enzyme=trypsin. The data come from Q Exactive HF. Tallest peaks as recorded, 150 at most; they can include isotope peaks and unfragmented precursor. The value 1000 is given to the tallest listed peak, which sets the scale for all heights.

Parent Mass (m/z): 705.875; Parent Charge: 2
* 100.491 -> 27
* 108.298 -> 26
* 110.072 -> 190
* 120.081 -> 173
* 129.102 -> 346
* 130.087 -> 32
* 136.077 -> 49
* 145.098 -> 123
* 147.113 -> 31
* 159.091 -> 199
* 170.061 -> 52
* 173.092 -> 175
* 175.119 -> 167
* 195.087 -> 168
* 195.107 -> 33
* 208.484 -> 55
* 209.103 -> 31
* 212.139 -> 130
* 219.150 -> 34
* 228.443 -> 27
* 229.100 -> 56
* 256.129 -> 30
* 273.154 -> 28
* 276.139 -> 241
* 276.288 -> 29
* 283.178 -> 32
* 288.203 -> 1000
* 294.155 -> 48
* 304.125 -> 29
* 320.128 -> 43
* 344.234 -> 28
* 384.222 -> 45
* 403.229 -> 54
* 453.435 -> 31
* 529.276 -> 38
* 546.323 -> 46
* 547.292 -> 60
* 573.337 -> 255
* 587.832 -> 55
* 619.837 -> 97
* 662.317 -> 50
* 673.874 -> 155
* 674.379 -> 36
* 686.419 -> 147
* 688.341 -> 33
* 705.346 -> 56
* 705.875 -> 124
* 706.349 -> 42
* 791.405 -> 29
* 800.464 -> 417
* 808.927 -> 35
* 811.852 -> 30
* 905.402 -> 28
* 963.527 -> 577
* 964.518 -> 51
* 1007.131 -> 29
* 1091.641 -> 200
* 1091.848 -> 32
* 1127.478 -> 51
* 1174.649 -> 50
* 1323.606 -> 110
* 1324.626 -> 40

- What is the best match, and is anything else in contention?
  1) TAM[+15.9949]KYNLGLDLR - 99%

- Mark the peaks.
  y1 at 175.119, y2 at 288.203, y3 at 403.229, y5 at 573.337, y6 at 686.419, y7 at 800.464, y8 at 963.527, y10²⁺ at 619.837, b2 at 173.092, b3 at 320.128, y10-CH4SO²⁺ at 587.832, b3-CH4SO at 256.129, b4-CH4SO at 384.222, b5-CH4SO at 547.292, a2 at 145.098, prec-CH4SO²⁺ at 673.874, prec²⁺ at 705.875, internal-M[+15.9949]K at 276.139, Y immonium at 136.077, prec-CH4SO²⁺ 13C at 674.379

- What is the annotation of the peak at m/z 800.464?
  m/z 800.464 represents y7, namely the last 7 residues (NLGLDLR), charge 1+.

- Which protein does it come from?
  Glutamate dehydrogenase 2, mitochondrial (GLUD2, P49448), residues 524 to 535 (not unique: other genes encoding it, 1).